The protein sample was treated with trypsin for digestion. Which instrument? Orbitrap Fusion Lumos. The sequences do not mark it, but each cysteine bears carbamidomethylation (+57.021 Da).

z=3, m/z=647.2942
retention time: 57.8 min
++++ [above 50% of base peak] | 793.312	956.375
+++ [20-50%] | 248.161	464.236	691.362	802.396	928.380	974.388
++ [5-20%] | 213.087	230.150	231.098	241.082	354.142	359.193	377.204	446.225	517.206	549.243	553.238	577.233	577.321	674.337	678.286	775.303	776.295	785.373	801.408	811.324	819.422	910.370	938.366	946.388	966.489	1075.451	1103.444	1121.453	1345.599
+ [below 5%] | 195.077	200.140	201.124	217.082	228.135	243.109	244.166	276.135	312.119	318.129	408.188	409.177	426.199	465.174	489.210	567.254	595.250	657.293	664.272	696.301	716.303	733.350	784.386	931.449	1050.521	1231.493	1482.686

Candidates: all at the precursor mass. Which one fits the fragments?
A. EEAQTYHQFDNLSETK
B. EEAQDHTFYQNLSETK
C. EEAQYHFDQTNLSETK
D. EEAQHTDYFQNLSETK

Choice D (EEAQHTDYFQNLSETK). The b and y ion matches total 6 for A, 9 for B, 6 for C and 13 for D.

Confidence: firm
Labelled peaks: {"248.161": "y2", "377.204": "y3", "464.236": "y4", "577.321": "y5", "691.362": "y6", "819.422": "y7", "966.489": "y8", "1482.686": "y12", "595.250": "b5", "696.301": "b6", "811.324": "b7", "974.388": "b8", "1121.453": "b9", "230.150": "y2-H2O", "359.193": "y3-H2O", "446.225": "y4-H2O", "674.337": "y6-NH3", "801.408": "y7-H2O", "802.396": "y7-NH3", "241.082": "b2-H2O", "312.119": "b3-H2O", "577.233": "b5-H2O", "678.286": "b6-H2O", "793.312": "b7-H2O", "956.375": "b8-H2O", "1103.444": "b9-H2O", "1231.493": "b10-H2O", "231.098": "a2", "567.254": "a5", "946.388": "a8", "200.140": "NL-CO internal", "201.124": "LS internal", "217.082": "TD internal", "228.135": "NL internal", "243.109": "QN internal", "276.135": "FQ internal", "318.129": "SET internal", "354.142": "HTD internal", "517.206": "HTDY internal", "553.238": "YFQN internal"}